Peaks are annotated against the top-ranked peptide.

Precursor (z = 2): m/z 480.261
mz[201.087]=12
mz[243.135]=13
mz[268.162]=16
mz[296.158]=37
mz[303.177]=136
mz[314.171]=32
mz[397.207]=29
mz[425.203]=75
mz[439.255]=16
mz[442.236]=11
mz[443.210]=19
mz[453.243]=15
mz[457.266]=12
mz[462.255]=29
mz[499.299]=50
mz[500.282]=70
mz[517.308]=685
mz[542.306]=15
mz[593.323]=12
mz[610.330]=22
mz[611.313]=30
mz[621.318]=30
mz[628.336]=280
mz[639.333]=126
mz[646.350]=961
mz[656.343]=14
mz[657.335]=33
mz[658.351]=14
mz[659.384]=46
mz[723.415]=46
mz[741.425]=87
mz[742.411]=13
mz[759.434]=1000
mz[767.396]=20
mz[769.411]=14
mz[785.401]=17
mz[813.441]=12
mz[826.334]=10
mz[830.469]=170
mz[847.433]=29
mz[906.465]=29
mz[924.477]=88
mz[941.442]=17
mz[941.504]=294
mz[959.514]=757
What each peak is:
- b2, 201.087
- int LE, 243.135
- b3-H2O, 296.158
- y2, 303.177
- b3, 314.171
- b4-H2O, 425.203
- int LEK(+86.04)-H2O, 439.255
- b4, 443.210
- int LEK(+86.04), 457.266
- y3-H2O, 499.299
- y3-NH3, 500.282
- y3, 517.308
- y4-H2O, 628.336
- b5-H2O, 639.333
- y4, 646.350
- y5-H2O, 741.425
- y5-NH3, 742.411
- y5, 759.434
- b6-H2O, 767.396
- b6, 785.401
- y6-NH3, 813.441
- y6, 830.469
- prec, 959.514
Likeliest peptide: EALEK(+86.04)QR (confidence 90%)
Mods: hydroxyisobutyrylation on K5 | Molecular formula: C40H70N12O15 | Calculated monoisotopic mass: 958.5084 Da | Intensity explained: 84% | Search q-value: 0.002 | Observed mass: 958.507 Da | Order taken from the database: none

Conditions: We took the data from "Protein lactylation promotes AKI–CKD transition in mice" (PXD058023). Sample organism: Mus musculus. Protein digestion was performed with trypsin. Acquired on timsTOF Pro. Fragments with a clear isotope pattern were recalculated as singly charged ions.